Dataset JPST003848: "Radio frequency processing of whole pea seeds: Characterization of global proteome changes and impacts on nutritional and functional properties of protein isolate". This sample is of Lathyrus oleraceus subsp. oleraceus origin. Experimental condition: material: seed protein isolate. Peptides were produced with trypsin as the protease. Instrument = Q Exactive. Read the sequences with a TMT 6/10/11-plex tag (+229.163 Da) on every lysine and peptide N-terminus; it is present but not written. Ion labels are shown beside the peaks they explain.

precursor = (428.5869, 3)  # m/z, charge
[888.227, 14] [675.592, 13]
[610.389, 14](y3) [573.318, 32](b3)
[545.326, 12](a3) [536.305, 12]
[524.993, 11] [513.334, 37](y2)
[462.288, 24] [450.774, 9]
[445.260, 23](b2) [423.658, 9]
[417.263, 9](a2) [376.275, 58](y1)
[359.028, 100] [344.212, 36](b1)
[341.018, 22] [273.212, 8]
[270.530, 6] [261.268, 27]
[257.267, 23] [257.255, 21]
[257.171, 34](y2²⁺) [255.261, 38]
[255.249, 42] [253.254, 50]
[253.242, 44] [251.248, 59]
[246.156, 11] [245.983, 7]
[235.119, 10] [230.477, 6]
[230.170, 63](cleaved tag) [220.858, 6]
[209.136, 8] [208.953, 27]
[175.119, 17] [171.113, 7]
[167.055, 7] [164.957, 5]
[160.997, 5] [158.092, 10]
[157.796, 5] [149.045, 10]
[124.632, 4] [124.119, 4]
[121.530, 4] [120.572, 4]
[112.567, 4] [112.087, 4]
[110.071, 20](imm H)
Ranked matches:
- NTQTPHK (firm, 99%)
Molecular formula: C50[13C]8H96N14[15N]2O16
Mass error: -0.8 ppm
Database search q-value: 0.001
Measured neutral mass: 1282.739 Da